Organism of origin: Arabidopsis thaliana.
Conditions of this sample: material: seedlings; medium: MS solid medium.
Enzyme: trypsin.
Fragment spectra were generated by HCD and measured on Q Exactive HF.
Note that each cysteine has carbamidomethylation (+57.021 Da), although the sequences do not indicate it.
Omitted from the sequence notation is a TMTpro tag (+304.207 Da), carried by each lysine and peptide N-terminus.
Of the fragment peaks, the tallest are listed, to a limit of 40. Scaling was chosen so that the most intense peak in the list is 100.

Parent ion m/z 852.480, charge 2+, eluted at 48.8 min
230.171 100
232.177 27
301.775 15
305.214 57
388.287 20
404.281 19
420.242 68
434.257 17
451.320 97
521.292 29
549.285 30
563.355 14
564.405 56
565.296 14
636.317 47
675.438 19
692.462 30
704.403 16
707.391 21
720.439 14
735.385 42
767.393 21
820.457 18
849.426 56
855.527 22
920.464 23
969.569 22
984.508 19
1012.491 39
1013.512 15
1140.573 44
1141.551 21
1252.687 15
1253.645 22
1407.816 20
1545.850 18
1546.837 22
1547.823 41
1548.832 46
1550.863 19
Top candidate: DESVNYQLK (confidence 99%)
Theoretical neutral mass: 1702.9387 Da; Observed mass: 1702.945 Da; Order taken from the database: none
Peak labels:
230.171 100 unknown
232.177 27 unknown
301.775 15 unknown
305.214 57 tag ion
388.287 20 unknown
404.281 19 unknown
420.242 68 b1+
434.257 17 unknown
451.320 97 y1+
521.292 29 a2+
549.285 30 b2+
563.355 14 unknown
564.405 56 y2+
565.296 14 unknown
636.317 47 b3+
675.438 19 y3-NH3+
692.462 30 y3+
704.403 16 unknown
707.391 21 a4+
720.439 14 unknown
735.385 42 b4+
767.393 21 unknown
820.457 18 unknown
849.426 56 b5+
855.527 22 y4+
920.464 23 unknown
969.569 22 y5+
984.508 19 unknown
1012.491 39 b6+
1013.512 15 unknown
1140.573 44 unknown
1141.551 21 unknown
1252.687 15 unknown
1253.645 22 b8+
1407.816 20 unknown
1545.850 18 unknown
1546.837 22 unknown
1547.823 41 unknown
1548.832 46 unknown
1550.863 19 unknown